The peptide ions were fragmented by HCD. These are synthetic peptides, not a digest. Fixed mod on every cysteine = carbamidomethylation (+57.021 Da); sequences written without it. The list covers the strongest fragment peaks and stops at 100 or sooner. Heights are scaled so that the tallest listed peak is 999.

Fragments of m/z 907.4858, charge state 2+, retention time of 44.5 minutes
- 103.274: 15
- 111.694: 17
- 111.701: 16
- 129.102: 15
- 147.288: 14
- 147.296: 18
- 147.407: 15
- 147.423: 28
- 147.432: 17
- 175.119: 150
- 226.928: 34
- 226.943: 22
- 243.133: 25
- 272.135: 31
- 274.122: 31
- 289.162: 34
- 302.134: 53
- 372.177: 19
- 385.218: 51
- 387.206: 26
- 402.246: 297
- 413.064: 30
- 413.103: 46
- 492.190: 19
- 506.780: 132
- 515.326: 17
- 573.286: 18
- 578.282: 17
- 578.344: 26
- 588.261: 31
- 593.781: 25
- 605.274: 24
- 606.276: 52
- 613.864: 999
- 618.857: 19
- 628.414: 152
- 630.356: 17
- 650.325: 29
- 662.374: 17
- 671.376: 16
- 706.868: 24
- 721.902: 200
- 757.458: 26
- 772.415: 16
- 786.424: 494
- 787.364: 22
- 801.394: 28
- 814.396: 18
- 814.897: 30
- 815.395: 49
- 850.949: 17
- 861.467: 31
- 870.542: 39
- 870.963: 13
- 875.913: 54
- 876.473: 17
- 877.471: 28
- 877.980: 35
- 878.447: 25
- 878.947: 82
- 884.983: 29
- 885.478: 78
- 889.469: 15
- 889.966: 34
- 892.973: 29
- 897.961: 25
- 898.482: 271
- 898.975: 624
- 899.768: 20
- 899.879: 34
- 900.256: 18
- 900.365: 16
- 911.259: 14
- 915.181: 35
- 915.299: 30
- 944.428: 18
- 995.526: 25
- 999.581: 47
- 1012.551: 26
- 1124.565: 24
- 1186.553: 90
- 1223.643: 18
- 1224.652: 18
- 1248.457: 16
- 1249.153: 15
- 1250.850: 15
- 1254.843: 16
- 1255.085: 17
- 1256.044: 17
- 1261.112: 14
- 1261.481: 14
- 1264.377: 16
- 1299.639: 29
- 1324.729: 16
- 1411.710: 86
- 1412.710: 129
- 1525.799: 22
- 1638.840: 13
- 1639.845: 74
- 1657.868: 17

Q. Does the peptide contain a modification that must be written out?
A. Nope.

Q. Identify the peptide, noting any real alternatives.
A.
#1 IEETDARELELILNR (near certain)

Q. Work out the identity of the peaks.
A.
y1 175.119
b2 243.133
y2-NH3 272.135
y2 289.162
b3 372.177
y3-NH3 385.218
y3 402.246
y4 515.326
y9++ 578.344
b5 588.261
b10++ 593.781
y10++ 613.864
y5 628.414
b11++ 650.325
y11-H2O++ 662.374
y11++ 671.376
b12++ 706.868
y12++ 721.902
y6 757.458
y13++ 786.424
b7 815.395
y14++ 850.949
y7 870.542
parent-H2O++ 898.482
parent-NH3++ 898.975
b8 944.428
y8 999.581
b10 1186.553
b11 1299.639
y11-NH3 1324.729
b12 1412.710
b13 1525.799
b14 1639.845